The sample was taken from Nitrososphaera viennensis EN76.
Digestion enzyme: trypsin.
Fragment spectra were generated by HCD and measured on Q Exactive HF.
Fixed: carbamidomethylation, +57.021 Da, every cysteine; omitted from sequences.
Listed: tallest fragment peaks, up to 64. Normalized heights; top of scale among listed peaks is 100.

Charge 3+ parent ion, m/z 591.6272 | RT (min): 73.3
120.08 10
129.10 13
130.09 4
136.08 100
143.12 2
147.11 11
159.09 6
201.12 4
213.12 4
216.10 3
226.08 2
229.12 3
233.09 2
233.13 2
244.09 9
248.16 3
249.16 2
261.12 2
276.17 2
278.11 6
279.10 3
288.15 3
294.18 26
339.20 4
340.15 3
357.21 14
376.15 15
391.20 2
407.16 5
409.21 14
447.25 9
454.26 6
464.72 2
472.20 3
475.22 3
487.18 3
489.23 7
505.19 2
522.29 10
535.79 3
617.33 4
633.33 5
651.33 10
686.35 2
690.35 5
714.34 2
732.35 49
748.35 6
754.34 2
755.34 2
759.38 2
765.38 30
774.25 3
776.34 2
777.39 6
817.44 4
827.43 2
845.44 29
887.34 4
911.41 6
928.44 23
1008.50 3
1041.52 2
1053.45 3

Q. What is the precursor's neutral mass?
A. 1771.860 Da; that is (m/z − 1.00728) times 3.

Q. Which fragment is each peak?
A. 120.08: Imm-F | 129.10: y1-H2O | 130.09: y1-NH3 | 136.08: Imm-Y | 147.11: y1 | 201.12: VE-CO internal | 216.10: NE-CO internal | 226.08: NE-H2O internal | 229.12: VE internal | 233.13: PY-CO internal | 244.09: NE internal | 261.12: PY internal | 276.17: y2-H2O | 278.11: YN internal | 279.10: YD internal | 294.18: y2 | 339.20: b3-H2O | 357.21: b3 | 376.15: PYD internal | 391.20: y3-H2O | 407.16: YNE internal | 409.21: y3 | 454.26: b4 | 464.72: y7^2 | 472.20: NEID internal | 489.23: VEPY internal | 505.19: EPYD internal | 522.29: y4 | 617.33: b5 | 633.33: y5-H2O | 651.33: y5 | 714.34: b6-H2O | 732.35: b6 | 748.35: y6-NH3 | 765.38: y6 | 817.44: a7 | 827.43: b7-H2O | 845.44: b7 | 911.41: y7-NH3 | 928.44: y7 | 1008.50: b8 | 1041.52: y8

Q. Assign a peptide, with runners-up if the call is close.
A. KVEPYDIYNEIDFK (prob. 99%)

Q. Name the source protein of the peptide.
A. NADH-quinone oxidoreductase subunit D (nuoD, A0A060HPD0), residues 251 to 264.

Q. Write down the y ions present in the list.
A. y1, y2, y3, y4, y5, y6, y7 and y8.

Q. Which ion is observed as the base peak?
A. It is Imm-Y at m/z 136.08: the immonium ion of tyrosine.